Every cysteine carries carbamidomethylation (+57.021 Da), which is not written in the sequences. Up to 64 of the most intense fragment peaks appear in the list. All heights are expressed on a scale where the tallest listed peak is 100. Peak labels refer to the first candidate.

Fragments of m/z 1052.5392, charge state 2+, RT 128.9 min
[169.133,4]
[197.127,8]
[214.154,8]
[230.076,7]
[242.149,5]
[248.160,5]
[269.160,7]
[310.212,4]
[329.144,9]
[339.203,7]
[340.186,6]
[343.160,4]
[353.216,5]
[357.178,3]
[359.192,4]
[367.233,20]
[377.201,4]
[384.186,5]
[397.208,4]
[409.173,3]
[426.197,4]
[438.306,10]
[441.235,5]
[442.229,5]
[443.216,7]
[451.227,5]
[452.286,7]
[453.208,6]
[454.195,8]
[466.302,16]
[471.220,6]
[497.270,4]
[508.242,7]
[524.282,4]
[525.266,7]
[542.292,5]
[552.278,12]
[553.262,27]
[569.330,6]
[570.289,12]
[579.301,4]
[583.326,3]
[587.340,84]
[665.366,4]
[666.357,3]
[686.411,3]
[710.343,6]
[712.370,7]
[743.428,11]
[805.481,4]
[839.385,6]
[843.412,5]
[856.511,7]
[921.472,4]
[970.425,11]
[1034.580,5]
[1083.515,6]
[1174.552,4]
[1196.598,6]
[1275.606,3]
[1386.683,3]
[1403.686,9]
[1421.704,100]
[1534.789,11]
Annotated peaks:
mz,ion
248.16,y_2
377.20,y_3
579.30,y_5
710.34,y_6
839.39,y_7
970.43,y_8
1083.52,y_9
1196.60,y_10
1421.70,y_12
1534.79,y_13
242.15,b_2
357.18,b_3
471.22,b_4
570.29,b_5
359.19,y_3-18
1403.69,y_12-18
453.21,b_4-18
454.20,b_4-17
552.28,b_5-18
553.26,b_5-17
665.37,b_6-18
666.36,b_6-17
214.15,a_2
542.29,a_5
230.08,internal-DN
310.21,internal-VIP
329.14,internal-DNV
339.20,internal-IPQ
343.16,internal-IDN
442.23,internal-IDNV
452.29,internal-IPQL
583.33,internal-PQLIM
712.37,internal-PQLIME
Best candidate: QIDNVIPQLIMEMTTETK
Certainty: 0.99
Mods: none
Calculated monoisotopic mass: 2103.0592 Da
Precursor mass error: +2.2 ppm
Measured neutral mass: 2103.064 Da

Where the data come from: Derived from Staphylococcus aureus. The peptides result from digestion with trypsin. The instrument used was Orbitrap Fusion Lumos.